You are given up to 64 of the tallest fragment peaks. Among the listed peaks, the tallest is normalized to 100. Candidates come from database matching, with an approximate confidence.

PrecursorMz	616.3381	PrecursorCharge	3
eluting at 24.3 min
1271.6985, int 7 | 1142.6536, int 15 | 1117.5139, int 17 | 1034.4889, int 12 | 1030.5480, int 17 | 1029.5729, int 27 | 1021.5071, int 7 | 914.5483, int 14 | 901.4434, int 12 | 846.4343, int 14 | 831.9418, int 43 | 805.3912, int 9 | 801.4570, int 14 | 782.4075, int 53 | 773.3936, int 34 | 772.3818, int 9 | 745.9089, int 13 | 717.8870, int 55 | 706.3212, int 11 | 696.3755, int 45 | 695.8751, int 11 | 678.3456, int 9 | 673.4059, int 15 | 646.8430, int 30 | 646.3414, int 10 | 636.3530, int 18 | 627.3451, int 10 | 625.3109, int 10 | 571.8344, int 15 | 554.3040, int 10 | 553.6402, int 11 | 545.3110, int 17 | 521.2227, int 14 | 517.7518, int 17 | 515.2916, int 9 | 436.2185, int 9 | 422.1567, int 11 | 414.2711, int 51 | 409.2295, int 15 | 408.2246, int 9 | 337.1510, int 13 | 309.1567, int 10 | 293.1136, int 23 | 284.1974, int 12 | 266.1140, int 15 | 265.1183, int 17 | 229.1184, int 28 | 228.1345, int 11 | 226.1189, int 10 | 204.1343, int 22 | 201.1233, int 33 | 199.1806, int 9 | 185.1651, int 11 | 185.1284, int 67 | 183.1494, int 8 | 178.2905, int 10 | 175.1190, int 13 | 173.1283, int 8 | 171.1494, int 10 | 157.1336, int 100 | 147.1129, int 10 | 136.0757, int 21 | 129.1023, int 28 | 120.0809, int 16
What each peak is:
129.1023 y1-18
136.0757 immonium Y
147.1129 y1
157.1336 a2
185.1284 b2
201.1233 internal VE-28
204.1343 y2
229.1184 internal VE
265.1183 internal EY-28
284.1974 b3
293.1136 internal EY
414.2711 y4
422.1567 internal EYE
515.2916 y9^2
521.2227 internal VEYE
545.3110 y5
571.8344 y10^2
627.3451 y11-18^2
636.3530 y11^2
673.4059 y6
717.8870 y12^2
782.4075 y13^2
801.4570 y7
831.9418 y14^2
914.5483 y8
1029.5729 y9
1142.6536 y10
1271.6985 y11
Possible sequences: {"ALVEYEIDLQKMPLGK": "near certain"}
Modified residues: none | Chemical formula: C84H139N19O25S | Monoisotopic mass: 1845.9910 Da | Mass error: +0.8 ppm | Matched intensity: 61% | Bonds covered: 13 of 15 | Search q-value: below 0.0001 | Protein match: Poly [ADP-ribose] polymerase 1 (Parp1, P11103) | Location: 684-699 | Species: Mus musculus | Observed mass: 1845.992 Da | Residues whose order the peaks leave open: A1-L2, P13-L14

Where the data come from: The origin of the sample is Mus musculus. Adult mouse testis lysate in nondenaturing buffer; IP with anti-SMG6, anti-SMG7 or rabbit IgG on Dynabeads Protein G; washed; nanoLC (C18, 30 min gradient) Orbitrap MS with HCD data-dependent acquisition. Recorded for this sample: material: chromatoid body from testis; genotype: Smg6 germ-cell conditional knockout (Ngn3-Cre); extract: DDX4 immunoprecipitation (chromatoid body isolation). The proteins were cleaved with trypsin. Acquisition: HCD on LTQ Orbitrap Elite.